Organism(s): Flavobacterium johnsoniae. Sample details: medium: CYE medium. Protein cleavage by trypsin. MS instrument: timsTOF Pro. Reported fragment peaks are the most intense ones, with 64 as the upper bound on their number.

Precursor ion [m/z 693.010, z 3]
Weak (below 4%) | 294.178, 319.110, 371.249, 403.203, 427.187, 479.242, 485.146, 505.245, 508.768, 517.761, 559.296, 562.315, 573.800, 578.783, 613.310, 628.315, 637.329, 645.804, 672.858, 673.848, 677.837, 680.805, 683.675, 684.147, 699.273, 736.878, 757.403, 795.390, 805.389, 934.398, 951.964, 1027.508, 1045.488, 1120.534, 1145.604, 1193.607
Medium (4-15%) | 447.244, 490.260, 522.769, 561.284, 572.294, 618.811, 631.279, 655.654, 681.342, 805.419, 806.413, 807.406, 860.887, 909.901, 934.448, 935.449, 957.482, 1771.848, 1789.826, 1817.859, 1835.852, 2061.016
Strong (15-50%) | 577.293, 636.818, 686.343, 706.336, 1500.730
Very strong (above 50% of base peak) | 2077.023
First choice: LKQSYHEASVEVESSDIR
Estimated probability: 99%
Intensity explained: 67%
Bonds covered: 11 of 17
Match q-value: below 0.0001
Protein match: Saccharopine dehydrogenase [NAD(+), L-lysine-forming] (SAMN05444388_102345, A0A1M5J264)
Neutral mass: 2076.008 Da
Stretches of unproven order: L1-K2, Q3-H6, E7-A8, S15-D16
Fragment assignments:
403.203 y7++
479.242 b8++
490.260 y4+
522.769 b9++
572.294 b10++
577.293 y5+
636.818 b11++
677.837 b12-NH3++
686.343 b12++
706.336 y6+
757.403 b6+
805.419 y7+
909.901 y16-NH3++
934.448 y8+
951.964 b17++
957.482 b8+
1120.534 y10+
1500.730 b13+
1771.848 b16-H2O+
1789.826 b16+
1817.859 y16-H2O+
1835.852 y16+
2077.023 parent+